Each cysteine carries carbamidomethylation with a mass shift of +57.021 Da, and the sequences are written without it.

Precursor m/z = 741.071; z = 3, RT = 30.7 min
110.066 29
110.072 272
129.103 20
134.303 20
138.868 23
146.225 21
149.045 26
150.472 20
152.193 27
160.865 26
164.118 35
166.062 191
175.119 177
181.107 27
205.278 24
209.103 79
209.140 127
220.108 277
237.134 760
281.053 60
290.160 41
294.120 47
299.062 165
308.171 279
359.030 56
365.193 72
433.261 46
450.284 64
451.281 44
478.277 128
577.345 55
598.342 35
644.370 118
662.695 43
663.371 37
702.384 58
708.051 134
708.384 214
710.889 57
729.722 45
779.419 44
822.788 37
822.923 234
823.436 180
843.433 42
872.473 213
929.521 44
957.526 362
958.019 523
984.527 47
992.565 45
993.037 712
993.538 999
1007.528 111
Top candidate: VHAGLVSHSAVRPHQ(deam)GALVER
Chance of being right: 0.99
Chemical formula: C96H157N33O28
Monoisotopic mass: 2220.1876 Da
Cleavages seen: 11 of 20
Species: Homo sapiens
Observed mass: 2220.191 Da
Order not fixed by the main ion series: S9-R12, P13-Q15, G16-E20
Marked peaks: 110.066 = b2-H2O^2 | 110.072 = imm. H | 175.119 = y1 | 181.107 = HA-CO internal | 209.103 = HA internal | 209.140 = a2 | 237.134 = b2 | 290.160 = b3-H2O | 308.171 = b3 | 365.193 = b4 | 450.284 = a5 | 478.277 = b5 | 577.345 = b6 | 644.370 = y6 | 708.051 = y20^3 | 708.384 = y20^3 iso1 | 710.889 = y13^2 | 779.419 = y14^2 | 822.923 = y15^2 | 872.473 = y16^2 | 957.526 = y18^2 | 984.527 = y19-NH3^2 | 993.037 = y19^2 | 993.538 = y19^2 iso1 | 1007.528 = y9

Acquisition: The material is from Homo sapiens. Proteins were proteolysed with trypsin. Frag. method: HCD.